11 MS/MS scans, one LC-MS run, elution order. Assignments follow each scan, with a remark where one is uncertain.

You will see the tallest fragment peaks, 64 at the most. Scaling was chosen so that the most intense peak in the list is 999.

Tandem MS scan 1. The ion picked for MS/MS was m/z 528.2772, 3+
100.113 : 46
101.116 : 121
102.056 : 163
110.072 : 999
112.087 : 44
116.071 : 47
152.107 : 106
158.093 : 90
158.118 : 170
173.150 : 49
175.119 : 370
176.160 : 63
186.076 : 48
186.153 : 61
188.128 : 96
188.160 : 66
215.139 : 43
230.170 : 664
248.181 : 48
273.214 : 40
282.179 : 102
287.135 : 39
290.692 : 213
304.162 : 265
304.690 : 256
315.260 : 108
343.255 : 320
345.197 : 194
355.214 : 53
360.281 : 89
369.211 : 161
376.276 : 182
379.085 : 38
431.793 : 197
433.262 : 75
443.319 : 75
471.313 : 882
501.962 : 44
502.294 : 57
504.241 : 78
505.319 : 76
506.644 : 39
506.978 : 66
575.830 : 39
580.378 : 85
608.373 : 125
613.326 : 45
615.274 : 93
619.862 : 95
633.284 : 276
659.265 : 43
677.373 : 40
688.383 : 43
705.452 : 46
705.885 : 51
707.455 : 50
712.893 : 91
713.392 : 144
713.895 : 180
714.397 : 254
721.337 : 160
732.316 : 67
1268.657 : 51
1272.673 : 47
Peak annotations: no ion series assigned
Likeliest peptide: unassigned

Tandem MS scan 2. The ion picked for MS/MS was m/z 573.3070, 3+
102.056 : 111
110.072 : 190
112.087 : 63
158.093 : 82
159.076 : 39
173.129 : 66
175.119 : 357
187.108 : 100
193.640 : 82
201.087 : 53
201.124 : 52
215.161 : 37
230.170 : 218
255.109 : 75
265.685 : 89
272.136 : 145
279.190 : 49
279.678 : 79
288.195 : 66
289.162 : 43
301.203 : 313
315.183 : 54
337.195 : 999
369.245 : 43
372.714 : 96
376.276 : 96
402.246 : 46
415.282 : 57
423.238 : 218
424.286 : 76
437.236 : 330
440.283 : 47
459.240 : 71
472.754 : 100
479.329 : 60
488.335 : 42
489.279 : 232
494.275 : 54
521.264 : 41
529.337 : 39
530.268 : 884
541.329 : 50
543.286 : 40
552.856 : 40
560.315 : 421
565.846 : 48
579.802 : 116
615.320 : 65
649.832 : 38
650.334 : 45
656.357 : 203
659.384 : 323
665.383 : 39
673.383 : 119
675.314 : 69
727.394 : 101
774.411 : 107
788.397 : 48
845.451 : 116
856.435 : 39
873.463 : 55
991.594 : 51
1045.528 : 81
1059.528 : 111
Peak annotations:
| m/z | ion |
|---|---|
| 175.119 | y(1) |
| 279.678 | y(4)++ |
| 659.384 | y(5) |
| 774.411 | y(6) |
| 845.451 | y(7) |
| 423.238 | y(7)++ |
| 873.463 | b(5) |
| 1059.528 | b(7) |
| 158.093 | y(1)-NH3 |
| 541.329 | y(4)-NH3 |
| 856.435 | b(5)-NH3 |
| 102.056 | immonium E |
| 112.087 | immonium R-NH3 |
| 230.170 | cleaved tag |
Likeliest peptide: (tmt)-QIC(cam)ELADTLNRR, unlikely, 25%

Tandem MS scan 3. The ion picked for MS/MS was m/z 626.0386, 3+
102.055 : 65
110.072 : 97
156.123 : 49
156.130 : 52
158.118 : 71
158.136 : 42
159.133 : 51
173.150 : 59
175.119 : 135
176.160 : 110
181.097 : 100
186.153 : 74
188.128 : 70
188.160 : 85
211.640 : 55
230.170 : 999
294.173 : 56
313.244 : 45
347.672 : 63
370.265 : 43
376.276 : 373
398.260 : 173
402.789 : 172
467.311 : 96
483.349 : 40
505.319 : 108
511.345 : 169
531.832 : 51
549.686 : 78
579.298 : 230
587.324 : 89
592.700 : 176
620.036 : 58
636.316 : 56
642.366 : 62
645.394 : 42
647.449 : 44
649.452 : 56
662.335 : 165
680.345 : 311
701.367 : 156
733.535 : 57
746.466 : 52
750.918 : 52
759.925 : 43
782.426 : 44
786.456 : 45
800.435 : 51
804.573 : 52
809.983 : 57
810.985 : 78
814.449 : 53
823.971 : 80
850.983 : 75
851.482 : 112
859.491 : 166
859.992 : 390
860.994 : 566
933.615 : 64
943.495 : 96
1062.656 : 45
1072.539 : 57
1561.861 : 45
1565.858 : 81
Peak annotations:
| m/z | ion |
|---|---|
| 376.276 | y(1) |
| 733.535 | y(2) |
| 804.573 | y(3) |
| 402.789 | y(3)++ |
| 933.615 | y(4) |
| 467.311 | y(4)++ |
| 1062.656 | y(5) |
| 531.832 | y(5)++ |
| 645.394 | y(7)++ |
| 587.324 | b(2) |
| 701.367 | b(3) |
| 814.449 | b(4) |
| 943.495 | b(5) |
| 1072.539 | b(6) |
| 750.918 | b(8)++ |
| 786.456 | a(4) |
| 620.036 | parent-H2O+++ |
| 102.055 | immonium E |
| 230.170 | cleaved tag |
Likeliest peptide: (tmt)-EK(succ)NLEEAK(tmt)K(tmt), probable, 90%

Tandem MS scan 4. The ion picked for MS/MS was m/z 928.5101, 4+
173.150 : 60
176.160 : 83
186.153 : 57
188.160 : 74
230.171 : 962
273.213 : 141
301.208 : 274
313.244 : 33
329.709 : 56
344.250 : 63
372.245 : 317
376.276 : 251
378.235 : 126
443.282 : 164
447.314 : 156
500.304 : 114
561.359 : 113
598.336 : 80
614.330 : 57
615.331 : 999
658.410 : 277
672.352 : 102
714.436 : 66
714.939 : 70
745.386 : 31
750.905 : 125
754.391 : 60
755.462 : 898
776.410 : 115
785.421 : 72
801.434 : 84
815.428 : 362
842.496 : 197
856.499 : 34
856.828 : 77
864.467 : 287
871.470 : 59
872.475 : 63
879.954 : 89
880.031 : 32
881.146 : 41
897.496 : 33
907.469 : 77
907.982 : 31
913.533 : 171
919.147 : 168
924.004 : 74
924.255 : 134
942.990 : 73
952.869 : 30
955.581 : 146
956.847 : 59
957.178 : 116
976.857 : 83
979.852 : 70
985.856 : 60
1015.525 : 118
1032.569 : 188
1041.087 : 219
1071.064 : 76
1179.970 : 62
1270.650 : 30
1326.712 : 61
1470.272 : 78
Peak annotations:
| m/z | ion |
|---|---|
| 376.276 | y(1) |
| 447.314 | y(2) |
| 561.359 | y(3) |
| 658.410 | y(4) |
| 329.709 | y(4)++ |
| 755.462 | y(5) |
| 378.235 | y(5)++ |
| 842.496 | y(6) |
| 955.581 | y(7) |
| 714.436 | y(9)++ |
| 913.533 | y(13)++ |
| 1041.087 | y(16)++ |
| 856.499 | y(18)+++ |
| 1032.569 | y(24)+++ |
| 301.208 | b(1) |
| 372.245 | b(2) |
| 443.282 | b(3) |
| 500.304 | b(4) |
| 615.331 | b(5) |
| 672.352 | b(6) |
| 750.905 | b(12)++ |
| 815.428 | b(13)++ |
| 907.469 | b(15)++ |
| 942.990 | b(16)++ |
| 919.147 | b(22)+++ |
| 956.847 | b(23)+++ |
| 985.856 | b(24)+++ |
| 273.213 | a(1) |
| 344.250 | a(2) |
| 924.004 | parent-NH3++++ |
| 871.470 | PATEK(tmt)D internal |
| 230.171 | cleaved tag |
| 714.939 | y(9)++ M+1 |
| 856.828 | y(18)+++ M+1 |
| 872.475 | PATEK(tmt)D internal M+1 |
| 924.255 | parent-NH3++++ M+1 |
| 957.178 | b(23)+++ M+1 |
Likeliest peptide: (tmt)-AAAGDGPSASEK(tmt)EPSAPATEK(tmt)DLSPPNAK(tmt) isolated at M+1, confident, 99%

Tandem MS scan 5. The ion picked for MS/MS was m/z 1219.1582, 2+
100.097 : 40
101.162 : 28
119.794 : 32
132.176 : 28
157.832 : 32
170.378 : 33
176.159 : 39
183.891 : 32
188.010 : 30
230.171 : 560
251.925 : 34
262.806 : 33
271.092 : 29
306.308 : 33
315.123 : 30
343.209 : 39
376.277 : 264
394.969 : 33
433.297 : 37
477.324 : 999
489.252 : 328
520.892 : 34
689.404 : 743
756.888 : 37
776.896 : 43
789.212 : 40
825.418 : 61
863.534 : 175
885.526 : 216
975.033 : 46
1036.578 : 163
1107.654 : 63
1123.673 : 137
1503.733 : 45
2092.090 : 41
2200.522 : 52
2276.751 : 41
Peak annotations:
| m/z | ion |
|---|---|
| 376.277 | y(1) |
| 477.324 | y(2) |
| 689.404 | y(4) |
| 885.526 | y(6) |
| 975.033 | y(13)++ |
| 489.252 | b(3) |
| 1036.578 | b(5) |
| 776.896 | b(10)++ |
| 825.418 | b(11)++ |
| 230.171 | cleaved tag |
Likeliest peptide: (tmt)-GSDK(tmt)W(kyn)VAC(cam)GEPVPDTK(tmt), possible, 40%

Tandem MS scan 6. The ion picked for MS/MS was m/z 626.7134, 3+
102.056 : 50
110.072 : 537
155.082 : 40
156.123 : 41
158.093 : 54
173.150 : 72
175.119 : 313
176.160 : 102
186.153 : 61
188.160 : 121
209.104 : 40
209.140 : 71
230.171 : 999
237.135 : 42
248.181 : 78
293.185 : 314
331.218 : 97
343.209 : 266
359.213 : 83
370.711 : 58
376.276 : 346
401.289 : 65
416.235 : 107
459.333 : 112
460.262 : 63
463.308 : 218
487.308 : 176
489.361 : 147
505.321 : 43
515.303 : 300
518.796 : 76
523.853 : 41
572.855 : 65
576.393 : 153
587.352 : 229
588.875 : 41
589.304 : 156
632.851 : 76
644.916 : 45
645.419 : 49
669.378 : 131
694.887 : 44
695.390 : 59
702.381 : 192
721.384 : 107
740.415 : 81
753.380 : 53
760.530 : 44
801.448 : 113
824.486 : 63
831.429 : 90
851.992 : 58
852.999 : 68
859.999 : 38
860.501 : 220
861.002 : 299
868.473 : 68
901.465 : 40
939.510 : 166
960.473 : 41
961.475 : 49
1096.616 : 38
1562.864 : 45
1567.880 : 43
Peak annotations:
| m/z | ion |
|---|---|
| 376.276 | y(1) |
| 489.361 | y(2) |
| 459.333 | y(4)++ |
| 523.853 | y(5)++ |
| 487.308 | b(3) |
| 960.473 | b(8) |
| 694.887 | b(10)++ |
| 102.056 | immonium E |
| 230.171 | cleaved tag |
| 695.390 | b(10)++ M+1 |
| 961.475 | b(8) M+1 |
Likeliest peptide: (tmt)-GTVASGEEAK(tmt)LK(tmt) isolated at M+1, possible, 45%

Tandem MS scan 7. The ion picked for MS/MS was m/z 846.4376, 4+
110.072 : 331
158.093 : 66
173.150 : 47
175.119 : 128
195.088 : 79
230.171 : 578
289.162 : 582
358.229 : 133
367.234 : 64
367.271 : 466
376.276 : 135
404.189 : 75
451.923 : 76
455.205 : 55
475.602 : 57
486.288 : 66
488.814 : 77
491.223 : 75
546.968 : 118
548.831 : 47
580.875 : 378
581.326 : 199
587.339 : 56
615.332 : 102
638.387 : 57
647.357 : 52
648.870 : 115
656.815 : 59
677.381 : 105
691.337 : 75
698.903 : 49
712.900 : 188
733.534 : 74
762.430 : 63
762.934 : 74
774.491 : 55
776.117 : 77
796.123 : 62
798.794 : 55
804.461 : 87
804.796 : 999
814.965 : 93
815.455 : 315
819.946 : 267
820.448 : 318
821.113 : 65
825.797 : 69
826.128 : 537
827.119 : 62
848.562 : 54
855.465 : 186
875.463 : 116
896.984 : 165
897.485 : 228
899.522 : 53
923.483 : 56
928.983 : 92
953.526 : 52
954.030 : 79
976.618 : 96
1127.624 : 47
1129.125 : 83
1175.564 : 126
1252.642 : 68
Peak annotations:
| m/z | ion |
|---|---|
| 175.119 | y(1) |
| 289.162 | y(3) |
| 404.189 | y(4) |
| 491.223 | y(5) |
| 691.337 | y(7) |
| 875.463 | y(9) |
| 1175.564 | y(12) |
| 656.815 | y(13)++ |
| 367.234 | b(1) |
| 581.326 | b(3) |
| 548.831 | b(6)++ |
| 648.870 | b(8)++ |
| 677.381 | b(9)++ |
| 451.923 | b(9)+++ |
| 712.900 | b(10)++ |
| 475.602 | b(10)+++ |
| 762.430 | b(11)++ |
| 819.946 | b(12)++ |
| 546.968 | b(12)+++ |
| 855.465 | b(13)++ |
| 928.983 | b(14)++ |
| 158.093 | y(1)-NH3 |
| 110.072 | immonium H |
| 230.171 | cleaved tag |
| 762.934 | b(11)++ M+1 |
| 820.448 | b(12)++ M+1 |
Likeliest peptide: (tmt)-HVDK(tmt)GTAEGAVDAM(ox)LVHGQDAITVSN(deam)GGR isolated at M+2, probable, 85%

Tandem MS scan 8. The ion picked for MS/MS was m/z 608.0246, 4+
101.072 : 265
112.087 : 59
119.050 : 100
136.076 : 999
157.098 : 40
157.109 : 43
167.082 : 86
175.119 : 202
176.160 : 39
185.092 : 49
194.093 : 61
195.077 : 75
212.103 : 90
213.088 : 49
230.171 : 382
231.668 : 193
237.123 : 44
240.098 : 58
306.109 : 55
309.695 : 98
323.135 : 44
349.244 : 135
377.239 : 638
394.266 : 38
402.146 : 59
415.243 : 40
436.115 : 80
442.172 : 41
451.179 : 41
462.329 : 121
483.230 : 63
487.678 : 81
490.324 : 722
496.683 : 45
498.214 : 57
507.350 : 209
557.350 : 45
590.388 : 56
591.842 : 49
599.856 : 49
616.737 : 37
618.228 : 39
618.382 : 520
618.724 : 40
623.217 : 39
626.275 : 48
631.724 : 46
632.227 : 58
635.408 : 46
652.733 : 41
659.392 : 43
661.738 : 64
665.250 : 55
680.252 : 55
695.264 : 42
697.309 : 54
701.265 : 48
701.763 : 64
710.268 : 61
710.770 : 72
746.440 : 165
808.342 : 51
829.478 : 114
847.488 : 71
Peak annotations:
| m/z | ion |
|---|---|
| 175.119 | y(1) |
| 498.214 | y(3) |
| 626.275 | y(4) |
| 697.309 | y(5) |
| 496.683 | y(7)++ |
| 618.228 | y(10)++ |
| 661.738 | y(11)++ |
| 710.268 | y(12)++ |
| 377.239 | b(1) |
| 490.324 | b(2) |
| 618.382 | b(3) |
| 746.440 | b(4) |
| 847.488 | b(5) |
| 157.109 | y(1)-H2O |
| 808.342 | y(6)-NH3 |
| 487.678 | y(7)-H2O++ |
| 652.733 | y(11)-H2O++ |
| 701.265 | y(12)-H2O++ |
| 829.478 | b(5)-H2O |
| 349.244 | a(1) |
| 462.329 | a(2) |
| 590.388 | a(3) |
| 157.098 | PS-CO internal |
| 167.082 | PS-H2O internal |
| 185.092 | PS internal |
| 101.072 | immonium Q |
| 112.087 | immonium R-NH3 |
| 136.076 | immonium Y |
| 230.171 | cleaved tag |
| 618.724 | y(10)++ M+1 |
| 701.763 | y(12)-H2O++ M+1 |
| 710.770 | y(12)++ M+1 |
Likeliest peptide: (tmt)-FIQQTYPSGGEEQAQYC(cam)R, carrying a calcium ion in place of two protons (+37.947 Da) at an undetermined site, probable, 90%

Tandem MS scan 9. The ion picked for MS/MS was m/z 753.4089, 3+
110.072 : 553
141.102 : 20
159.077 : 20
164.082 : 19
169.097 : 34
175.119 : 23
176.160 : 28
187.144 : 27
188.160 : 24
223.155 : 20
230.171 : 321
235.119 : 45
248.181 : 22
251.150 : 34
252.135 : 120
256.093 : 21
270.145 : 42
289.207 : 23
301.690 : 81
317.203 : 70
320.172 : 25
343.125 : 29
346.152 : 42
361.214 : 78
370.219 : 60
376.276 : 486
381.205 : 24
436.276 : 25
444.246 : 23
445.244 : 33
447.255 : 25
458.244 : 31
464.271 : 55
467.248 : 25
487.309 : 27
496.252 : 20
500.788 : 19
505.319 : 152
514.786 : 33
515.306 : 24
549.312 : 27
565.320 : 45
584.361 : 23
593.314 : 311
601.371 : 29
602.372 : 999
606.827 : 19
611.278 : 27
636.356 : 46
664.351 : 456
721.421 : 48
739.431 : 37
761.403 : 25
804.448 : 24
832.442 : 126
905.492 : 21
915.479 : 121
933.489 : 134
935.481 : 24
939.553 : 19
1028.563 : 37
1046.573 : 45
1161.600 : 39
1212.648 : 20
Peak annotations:
| m/z | ion |
|---|---|
| 376.276 | y(1) |
| 505.319 | y(2) |
| 602.372 | y(3) |
| 301.690 | y(3)++ |
| 739.431 | y(4) |
| 370.219 | y(4)++ |
| 939.553 | y(6) |
| 549.312 | y(8)++ |
| 1212.648 | y(9) |
| 606.827 | y(9)++ |
| 317.203 | b(1) |
| 464.271 | b(2) |
| 593.314 | b(3) |
| 664.351 | b(4) |
| 761.403 | b(5) |
| 832.442 | b(6) |
| 933.489 | b(7) |
| 1046.573 | b(8) |
| 1161.600 | b(9) |
| 487.309 | y(2)-H2O |
| 584.361 | y(3)-H2O |
| 721.421 | y(4)-H2O |
| 361.214 | y(4)-H2O++ |
| 915.479 | b(7)-H2O |
| 1028.563 | b(8)-H2O |
| 289.207 | a(1) |
| 436.276 | a(2) |
| 565.320 | a(3) |
| 636.356 | a(4) |
| 804.448 | a(6) |
| 905.492 | a(7) |
| 141.102 | AP-CO internal |
| 159.077 | SA internal |
| 169.097 | AP internal |
| 223.155 | LH-CO internal |
| 235.119 | HP internal |
| 251.150 | LH internal |
| 252.135 | PAT-H2O internal |
| 270.145 | PAT internal |
| 110.072 | immonium H |
| 230.171 | cleaved tag |
Likeliest peptide: (tmt)-SFEAPATIN(deam)SASLHPEK(tmt), confident, 99%

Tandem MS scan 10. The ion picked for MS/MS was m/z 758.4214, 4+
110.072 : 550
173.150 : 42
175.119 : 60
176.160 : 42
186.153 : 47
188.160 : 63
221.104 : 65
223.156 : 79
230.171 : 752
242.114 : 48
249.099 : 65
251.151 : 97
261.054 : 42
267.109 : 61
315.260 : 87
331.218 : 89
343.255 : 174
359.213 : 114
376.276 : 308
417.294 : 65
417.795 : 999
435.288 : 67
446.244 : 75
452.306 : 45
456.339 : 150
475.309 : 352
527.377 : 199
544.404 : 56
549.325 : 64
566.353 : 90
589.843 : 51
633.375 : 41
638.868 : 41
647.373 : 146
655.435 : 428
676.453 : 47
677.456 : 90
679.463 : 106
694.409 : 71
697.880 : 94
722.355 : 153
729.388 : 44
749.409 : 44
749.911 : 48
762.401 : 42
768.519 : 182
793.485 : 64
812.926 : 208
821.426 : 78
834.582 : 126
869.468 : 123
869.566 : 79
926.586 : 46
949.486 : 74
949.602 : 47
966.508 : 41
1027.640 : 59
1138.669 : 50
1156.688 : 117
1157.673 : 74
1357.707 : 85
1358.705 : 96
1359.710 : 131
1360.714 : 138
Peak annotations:
| m/z | ion |
|---|---|
| 376.276 | y(1) |
| 834.582 | y(3) |
| 417.795 | y(3)++ |
| 949.602 | y(4) |
| 475.309 | y(4)++ |
| 589.843 | y(6)++ |
| 697.880 | y(8)++ |
| 762.401 | y(9)++ |
| 812.926 | y(10)++ |
| 869.468 | y(11)++ |
| 343.255 | b(1) |
| 456.339 | b(2) |
| 527.377 | b(3) |
| 655.435 | b(4) |
| 768.519 | b(5) |
| 869.566 | b(6) |
| 926.586 | b(7) |
| 1027.640 | b(8) |
| 1156.688 | b(9) |
| 647.373 | b(10)++ |
| 1138.669 | b(9)-H2O |
| 315.260 | a(1) |
| 223.156 | HL-CO internal |
| 249.099 | EH-H2O internal |
| 251.151 | HL internal |
| 267.109 | EH internal |
| 110.072 | immonium H |
| 230.171 | cleaved tag |
Likeliest peptide: (tmt)-ILAQITGTEHLTESENDN(deam)TK(tmt)K(tmt), confident, 99%

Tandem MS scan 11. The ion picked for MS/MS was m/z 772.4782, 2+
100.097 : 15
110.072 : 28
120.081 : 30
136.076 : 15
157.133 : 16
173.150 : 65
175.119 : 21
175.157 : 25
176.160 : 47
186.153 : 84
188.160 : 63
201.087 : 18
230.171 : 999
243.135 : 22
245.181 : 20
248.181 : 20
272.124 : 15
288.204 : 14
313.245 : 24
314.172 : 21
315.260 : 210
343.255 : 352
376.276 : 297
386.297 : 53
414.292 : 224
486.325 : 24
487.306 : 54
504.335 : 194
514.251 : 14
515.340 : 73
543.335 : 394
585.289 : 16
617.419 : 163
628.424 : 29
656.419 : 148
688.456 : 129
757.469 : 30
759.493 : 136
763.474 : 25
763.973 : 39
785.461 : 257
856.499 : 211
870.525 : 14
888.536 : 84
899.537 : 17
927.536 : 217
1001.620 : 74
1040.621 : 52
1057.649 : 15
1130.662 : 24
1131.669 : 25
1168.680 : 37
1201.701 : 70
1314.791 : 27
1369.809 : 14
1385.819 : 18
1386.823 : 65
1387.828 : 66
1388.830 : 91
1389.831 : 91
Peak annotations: no ion series assigned
Likeliest peptide: no confident match

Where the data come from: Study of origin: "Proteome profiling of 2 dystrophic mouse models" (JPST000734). The sample originates from Mus musculus. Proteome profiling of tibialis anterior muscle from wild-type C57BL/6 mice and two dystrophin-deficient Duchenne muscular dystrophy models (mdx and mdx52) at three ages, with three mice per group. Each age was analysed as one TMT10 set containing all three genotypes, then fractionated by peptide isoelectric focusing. Recorded for this sample: strain: C57BL/6 background; material: tibialis anterior muscle; health: mixed: healthy and Duchenne muscular dystrophy models; time: 16 weeks of age; multiplexed genotypes: wild type, mdx, mdx52 (3 mice each); fraction: IEF fraction 51. The proteins were cleaved with trypsin. The spectra come from Q Exactive, and fragmentation was by HCD.